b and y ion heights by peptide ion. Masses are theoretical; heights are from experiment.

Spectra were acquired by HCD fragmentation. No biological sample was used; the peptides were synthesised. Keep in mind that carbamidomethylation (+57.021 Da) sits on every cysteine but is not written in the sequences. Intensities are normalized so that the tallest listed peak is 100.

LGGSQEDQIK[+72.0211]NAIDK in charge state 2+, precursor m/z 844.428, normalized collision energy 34
147.1128; 31 "y1"
171.1128; 24 "b2"
228.1343; 21 "b3"
262.1397; 81 "y2"
315.1663; 23 "b4"
375.2238; 32 "y3"
443.2249; 8 "b5"
446.2609; 41 "y4"
560.3038; 67 "y5"
572.2675; 8 "b6"
687.2944; 10 "b7"
687.3490; 1 "y11(2+)"
759.3757; 6 "y13(2+)"
760.4199; 100 "y6"
815.3530; 12 "b8"
873.5040; 39 "y7"
928.4371; 9 "b9"
1001.5626; 23 "y8"
1116.5895; 58 "y9"
1128.5531; 4 "b10"
1242.5961; 2 "b11"
1245.6321; 46 "y10"
1313.6332; 5 "b12"
1373.6907; 7 "y11"
1460.7228; 3 "y12"
1517.7441; 2 "y13"
1574.7656; 5 "y14"

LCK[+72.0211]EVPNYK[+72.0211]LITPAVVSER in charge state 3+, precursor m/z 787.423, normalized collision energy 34
175.1190; 21 "y1"
304.1616; 2 "y2"
379.2138; 11 "y7(2+)"
391.1936; 7 "y3"
429.7376; 3 "y8(2+)"
490.2620; 10 "y4"
589.3304; 9 "y5"
660.3675; 12 "y6"
757.4203; 100 "y7"
858.4680; 70 "y8"
971.5520; 69 "y9"
1084.6361; 53 "y10"
1284.7522; 10 "y11"

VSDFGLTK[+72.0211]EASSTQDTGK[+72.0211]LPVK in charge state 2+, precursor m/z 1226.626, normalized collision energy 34
147.1128; 23 "y1"
187.1077; 9 "b2"
246.1812; 8 "y2"
302.1347; 8 "b3"
343.2340; 100 "y3"
449.2031; 6 "b4"
456.3181; 36 "y4"
506.2245; 12 "b5"
619.3086; 6 "b6"
656.4341; 9 "y5"
713.4556; 16 "y6"
720.3563; 6 "b7"
814.5033; 29 "y7"
929.5302; 16 "y8"
1057.5887; 13 "y9"
1158.6365; 16 "y10"
1245.6685; 26 "y11"
1332.7006; 47 "y12"
1403.7377; 54 "y13"
1532.7803; 36 "y14"
1732.8964; 21 "y15"
1833.9440; 15 "y16"

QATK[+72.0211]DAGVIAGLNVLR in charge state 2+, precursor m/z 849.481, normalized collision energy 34
175.1190; 37 "y1"
200.1030; 19 "b2"
288.2030; 13 "y2"
301.1506; 16 "b3"
387.2714; 5 "y3"
501.2667; 2 "b4"
501.3144; 13 "y4"
614.3984; 6 "y5"
616.2937; 4 "b5"
671.4199; 42 "y6"
687.3308; 1 "b6"
742.4570; 68 "y7"
744.3522; 2 "b7"
843.4207; 3 "b8"
855.5411; 100 "y8"
954.6095; 26 "y9"
956.5048; 1 "b9"
1011.6309; 95 "y10"
1082.6681; 83 "y11"
1197.6949; 93 "y12"
1397.8110; 23 "y13"
1498.8588; 24 "y14"

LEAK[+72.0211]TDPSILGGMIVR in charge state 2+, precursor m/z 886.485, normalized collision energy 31
175.1190; 16 "y1"
243.1339; 34 "b2"
274.1874; 8 "y2"
314.1711; 12 "b3"
387.2714; 3 "y3"
514.2871; 13 "b4"
575.3334; 2 "y5"
579.3210; 11 "y11(2+)"
615.3348; 1 "b5"
632.3549; 15 "y6"
693.3527; 2 "b13(2+)"
730.3618; 18 "b6"
745.4389; 35 "y7"
827.4146; 2 "b7"
858.5229; 9 "y8"
945.5550; 11 "y9"
1027.5306; 1 "b9"
1042.6078; 100 "y10"
1157.6348; 23 "y11"
1258.6824; 45 "y12"
1458.7985; 9 "y13"
1529.8356; 5 "y14"
1658.8782; 2 "y15"

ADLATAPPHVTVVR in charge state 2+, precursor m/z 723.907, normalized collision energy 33
175.1190; 6 "y1"
187.0713; 3 "b2"
274.1874; 1 "y2"
300.1554; 19 "b3"
371.1925; 5 "b4"
373.2558; 1 "y3"
404.2454; 8 "y7(2+)"
452.7718; 39 "y8(2+)"
472.2402; 4 "b5"
474.3035; 5 "y4"
488.2903; 3 "y9(2+)"
538.8142; 1 "y10(2+)"
543.2773; 2 "b6"
573.3719; 3 "y5"
574.3328; 2 "y11(2+)"
630.8748; 1 "y12(2+)"
688.3882; 1 "y13(2+)"
710.4308; 4 "y6"
807.4835; 17 "y7"
874.4418; 1 "b9"
904.5363; 100 "y8"
975.5734; 23 "y9"
1076.6211; 28 "y10"
1147.6582; 11 "y11"
1173.6262; 2 "b12"
1260.7423; 1 "y12"
1272.6947; 1 "b13"

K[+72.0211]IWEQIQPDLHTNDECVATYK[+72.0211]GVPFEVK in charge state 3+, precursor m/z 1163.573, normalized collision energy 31
147.1128; 9 "y1"
246.1812; 8 "y2"
314.2074; 43 "b2"
375.2238; 9 "y3"
388.2211; 1 "y7(2+)"
500.2867; 13 "b3"
522.2922; 6 "y4"
569.8108; 2 "y9(2+)"
619.3450; 100 "y5"
620.3346; 18 "y10(2+)"
629.3293; 8 "b4"
655.8531; 5 "y11(2+)"
718.4134; 6 "y6"
757.3879; 13 "b5"
775.4349; 23 "y7"
781.4041; 2 "b12(2+)"
870.4720; 5 "b6"
975.5510; 3 "y8"
1083.5122; 1 "y18(2+)"
1138.6143; 2 "y9"
1197.5677; 4 "y20(2+)"
1239.6620; 7 "y10"
1310.6991; 4 "y11"
1409.7675; 3 "y12"
1435.6869; 2 "b23(2+)"
1460.7533; 1 "b11"
1484.2133; 1 "b24(2+)"

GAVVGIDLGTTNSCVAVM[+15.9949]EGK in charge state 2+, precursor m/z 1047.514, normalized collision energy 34
129.0659; 4 "b2"
147.1128; 11 "y1"
204.1343; 23 "y2"
228.1343; 100 "b3"
327.2027; 24 "b4"
333.1768; 17 "y3"
384.2242; 24 "b5"
480.2122; 66 "y4"
579.2807; 26 "y5"
612.3351; 10 "b7"
650.3178; 49 "y6"
749.3862; 7 "y7"
1369.6086; 10 "y13"

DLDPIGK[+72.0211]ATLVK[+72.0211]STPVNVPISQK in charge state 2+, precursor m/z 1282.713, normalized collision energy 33
147.1128; 2 "y1"
229.1183; 7 "b2"
275.1714; 4 "y2"
344.1452; 5 "b3"
362.2034; 19 "y3"
441.1980; 9 "b4"
475.2875; 13 "y4"
554.2820; 3 "b5"
572.3402; 100 "y5"
611.3035; 3 "b6"
671.4086; 10 "y6"
785.4516; 15 "y7"
811.4196; 24 "b7"
882.4567; 11 "b8"
884.5200; 3 "y8"
981.5728; 38 "y9"
983.5044; 6 "b9"
1082.6205; 12 "y10"
1096.5885; 9 "b10"
1169.6525; 25 "y11"
1195.6569; 6 "b11"
1369.7686; 26 "y12"
1468.8369; 17 "y13"
1581.9210; 7 "y14"
1754.0059; 11 "y16"

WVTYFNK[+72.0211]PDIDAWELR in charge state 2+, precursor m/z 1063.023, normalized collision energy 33
175.1190; 10 "y1"
286.1550; 2 "b2"
288.2030; 15 "y2"
387.2027; 2 "b3"
417.2456; 4 "y3"
603.3250; 4 "y4"
674.3621; 32 "y5"
789.3890; 6 "y6"
902.4730; 19 "y7"
1017.5000; 6 "y8"
1114.5527; 100 "y9"
1314.6688; 2 "y10"

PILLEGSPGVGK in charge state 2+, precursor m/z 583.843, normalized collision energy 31
147.1128; 29 "y1"
204.1343; 36 "y2"
211.1441; 100 "b2"
324.2282; 46 "b3"
360.2242; 2 "y4"
437.3122; 13 "b4"
457.2769; 59 "y5"
478.7742; 2 "y10(2+)"
544.3090; 5 "y6"
566.3548; 11 "b5"
601.3304; 43 "y7"
710.4083; 23 "b7"
730.3730; 39 "y8"
843.4570; 39 "y9"
864.4825; 3 "b9"
956.5411; 47 "y10"
1020.5724; 26 "b11"
1069.6252; 7 "y11"

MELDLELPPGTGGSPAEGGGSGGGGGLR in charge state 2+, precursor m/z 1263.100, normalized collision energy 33
175.1190; 11 "y1"
261.0904; 18 "b2"
374.1744; 10 "b3"
489.2014; 18 "b4"
573.3104; 3 "y7"
602.2854; 9 "b5"
731.3280; 11 "b6"
774.3853; 5 "y10"
792.8717; 18 "y20(2+)"
831.4067; 21 "y11"
841.3981; 100 "y21(2+)"
960.4493; 3 "y12"
1031.4865; 3 "y13"
1128.5392; 24 "y14"
1272.5928; 5 "y16"
1329.6141; 14 "y17"
1487.6833; 9 "y19"
1584.7361; 20 "y20"
1681.7888; 76 "y21"
1794.8729; 5 "y22"

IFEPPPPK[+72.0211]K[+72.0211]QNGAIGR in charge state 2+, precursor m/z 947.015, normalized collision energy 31
175.1190; 23 "y1"
232.1404; 5 "y2"
261.1598; 13 "b2"
345.2245; 4 "y3"
390.2024; 8 "b3"
416.2616; 3 "y4"
458.2540; 1 "y8(2+)"
473.2831; 1 "y5"
487.2551; 4 "b4"
589.8264; 2 "b9(2+)"
606.8384; 10 "y10(2+)"
655.3647; 84 "y11(2+)"
681.3607; 1 "b6"
703.8912; 55 "y12(2+)"
715.3846; 5 "y7"
752.4175; 100 "y13(2+)"
915.5007; 10 "y8"
1115.6167; 1 "y9"
1212.6696; 5 "y10"
1309.7223; 29 "y11"
1406.7750; 17 "y12"
1503.8278; 7 "y13"
1548.8057; 1 "b13"
1632.8704; 1 "y14"

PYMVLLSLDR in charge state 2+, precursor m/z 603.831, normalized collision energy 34
175.1190; 31 "y1"
261.1234; 77 "b2"
290.1459; 3 "y2"
392.1638; 38 "b3"
403.2299; 5 "y3"
490.2620; 23 "y4"
491.2323; 10 "b4"
603.3461; 49 "y5"
716.4301; 66 "y6"
815.4985; 58 "y7"
946.5390; 100 "y8"
1109.6023; 48 "y9"